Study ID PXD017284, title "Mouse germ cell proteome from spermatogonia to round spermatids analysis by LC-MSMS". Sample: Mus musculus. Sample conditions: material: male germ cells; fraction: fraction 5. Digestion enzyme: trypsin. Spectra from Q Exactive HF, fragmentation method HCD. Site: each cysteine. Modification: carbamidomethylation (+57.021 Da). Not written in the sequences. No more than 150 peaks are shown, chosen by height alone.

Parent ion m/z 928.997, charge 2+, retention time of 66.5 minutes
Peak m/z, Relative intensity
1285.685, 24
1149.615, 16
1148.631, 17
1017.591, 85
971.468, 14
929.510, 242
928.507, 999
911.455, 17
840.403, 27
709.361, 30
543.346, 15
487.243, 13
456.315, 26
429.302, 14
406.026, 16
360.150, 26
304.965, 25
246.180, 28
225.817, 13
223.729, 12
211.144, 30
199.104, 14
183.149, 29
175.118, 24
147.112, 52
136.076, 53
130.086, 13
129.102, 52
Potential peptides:
1. SSQGVLHMPLYTSPIVK | 99%
PTMs: none; Formula: C84H137N21O24S; Share of listed intensity explained: 26%; Cleavages seen: 8 of 16; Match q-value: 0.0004; Organism: Mus musculus; Observed mass: 1855.979 Da; Residues whose order the peaks leave open: S1-G4, V5-L6, P9-T12, P14-I15
Fragment assignments:
| m/z | ion |
|---|---|
| 129.102 | y1-H2O |
| 130.086 | y1-NH3 |
| 136.076 | immonium Y |
| 147.112 | y1 |
| 183.149 | PL-CO internal |
| 211.144 | PL internal |
| 246.180 | y2 |
| 360.150 | b4 |
| 456.315 | y4 |
| 543.346 | y5 |
| 709.361 | b7 |
| 840.403 | b8 |
| 1017.591 | y9 |
| 1148.631 | y10 |
| 1285.685 | y11 |